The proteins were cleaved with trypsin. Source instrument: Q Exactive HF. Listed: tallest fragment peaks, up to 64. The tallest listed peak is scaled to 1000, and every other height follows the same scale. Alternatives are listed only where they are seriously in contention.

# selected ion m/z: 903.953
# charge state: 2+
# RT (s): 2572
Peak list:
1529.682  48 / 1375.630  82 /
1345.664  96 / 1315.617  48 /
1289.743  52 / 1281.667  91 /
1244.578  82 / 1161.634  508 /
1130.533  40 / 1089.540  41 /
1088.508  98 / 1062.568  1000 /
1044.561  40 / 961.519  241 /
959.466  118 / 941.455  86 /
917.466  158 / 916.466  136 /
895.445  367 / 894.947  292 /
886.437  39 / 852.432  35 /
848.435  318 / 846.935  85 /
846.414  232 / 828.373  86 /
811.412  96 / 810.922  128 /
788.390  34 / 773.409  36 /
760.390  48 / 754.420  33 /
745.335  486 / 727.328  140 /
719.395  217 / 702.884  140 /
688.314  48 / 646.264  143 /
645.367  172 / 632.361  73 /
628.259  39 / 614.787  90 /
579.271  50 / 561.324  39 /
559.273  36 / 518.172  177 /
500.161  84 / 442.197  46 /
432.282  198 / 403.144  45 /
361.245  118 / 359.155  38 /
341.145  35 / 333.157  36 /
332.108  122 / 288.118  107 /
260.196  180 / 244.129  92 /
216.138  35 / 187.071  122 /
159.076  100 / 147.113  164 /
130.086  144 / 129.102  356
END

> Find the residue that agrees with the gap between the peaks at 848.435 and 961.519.
The peaks are 113.084 apart, matching leucine or isoleucine (L/I) with residue mass 113.084.

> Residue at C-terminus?
It is lysine (K).

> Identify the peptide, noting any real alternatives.
DATDDKVTIESAEATLK 0.99

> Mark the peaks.
y10 1062.568
y11 1161.634
b7 745.335
parent-NH3^2+ 895.445
y1-H2O 129.102
y8 848.435
parent-H2O^2+ 894.947
y9 961.519
y7 719.395
y4 432.282
y2 260.196
b5 518.172
y12^2+ 645.367
y1 147.113
y1-NH3 130.086
b6 646.264
y13^2+ 702.884
b7-H2O 727.328
y15^2+ 810.922
b2 187.071
int TDD 332.108
y3 361.245
b9 959.466
b3 288.118
a2 159.076
b10 1088.508
int DK 244.129
b12-H2O^2+ 614.787
b9-H2O 941.455
b8-H2O 828.373
b5-H2O 500.161
b13 1375.630
y6 632.361
b11-H2O^2+ 579.271
b13^2+ 688.314
y14^2+ 760.390
b15-H2O 1529.682
b4 403.144
y10-H2O 1044.561
y5 561.324
b6-H2O 628.259
int DDK 359.155

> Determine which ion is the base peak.
At m/z 1062.568 the ion is y10, which denotes the last 10 residues (TIESAEATLK), charge 1+.